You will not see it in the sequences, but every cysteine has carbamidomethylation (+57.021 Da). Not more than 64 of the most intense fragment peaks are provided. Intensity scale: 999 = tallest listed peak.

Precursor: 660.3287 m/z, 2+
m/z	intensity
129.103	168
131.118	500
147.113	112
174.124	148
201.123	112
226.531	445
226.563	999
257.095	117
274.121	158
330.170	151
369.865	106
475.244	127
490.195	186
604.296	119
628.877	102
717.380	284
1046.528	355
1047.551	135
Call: LCSEILEEAQK [secure, 99%]
Chemical formula: C55H94N14O21S; Calculated monoisotopic mass: 1318.6439 Da; Neutral mass: 1318.643 Da
Labelled peaks:
129.103 → y1-H2O
147.113 → y1
274.121 → b2
475.244 → y4
490.195 → b4
604.296 → y5
717.380 → y6
1046.528 → y9

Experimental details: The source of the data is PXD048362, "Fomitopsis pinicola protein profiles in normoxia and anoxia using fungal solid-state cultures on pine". Sampled organism(s): Fomitopsis pinicola. The protein sample was treated with trypsin for digestion. Instrument | Orbitrap Exploris 480.